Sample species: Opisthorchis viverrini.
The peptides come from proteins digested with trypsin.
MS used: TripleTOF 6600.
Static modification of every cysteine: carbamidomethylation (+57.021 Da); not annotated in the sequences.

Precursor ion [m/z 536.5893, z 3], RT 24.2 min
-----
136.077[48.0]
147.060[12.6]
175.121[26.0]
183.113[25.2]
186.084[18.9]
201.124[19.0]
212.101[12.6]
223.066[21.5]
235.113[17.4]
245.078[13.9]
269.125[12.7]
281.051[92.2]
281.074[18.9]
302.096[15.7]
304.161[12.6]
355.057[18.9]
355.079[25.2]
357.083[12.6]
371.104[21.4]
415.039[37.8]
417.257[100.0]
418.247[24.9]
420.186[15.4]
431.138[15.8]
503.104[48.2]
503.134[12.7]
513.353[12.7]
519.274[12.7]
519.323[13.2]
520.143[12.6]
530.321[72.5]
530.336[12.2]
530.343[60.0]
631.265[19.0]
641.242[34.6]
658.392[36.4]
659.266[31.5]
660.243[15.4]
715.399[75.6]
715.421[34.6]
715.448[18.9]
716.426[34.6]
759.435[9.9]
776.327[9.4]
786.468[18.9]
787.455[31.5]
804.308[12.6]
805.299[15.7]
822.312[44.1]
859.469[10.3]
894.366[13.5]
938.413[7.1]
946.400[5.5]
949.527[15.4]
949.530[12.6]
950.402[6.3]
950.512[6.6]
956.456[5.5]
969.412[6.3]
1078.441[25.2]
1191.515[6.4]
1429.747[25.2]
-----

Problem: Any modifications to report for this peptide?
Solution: The answer is no.

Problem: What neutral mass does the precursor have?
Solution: 1606.746 Da. Working: subtract the proton mass 1.00728 from the m/z, then multiply by 3.

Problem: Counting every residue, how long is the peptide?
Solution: 14 residues in total.

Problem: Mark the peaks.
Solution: 136.077 (immonium Y); 175.121 (y_1); 201.124 (a_2); 304.161 (y_2); 530.336 (y_4); 631.265 (a_6); 641.242 (b_6-H2O); 658.392 (y_5); 659.266 (b_6); 715.399 (y_6); 804.308 (b_7-H2O); 822.312 (b_7); 949.527 (y_8); 1078.441 (b_10); 1191.515 (b_11)

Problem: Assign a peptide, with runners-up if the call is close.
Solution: EVDEGEYAGQILER, probability 0.99

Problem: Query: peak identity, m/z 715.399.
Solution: m/z 715.399: y_6, the last 6 residues (GQILER), charge 1+.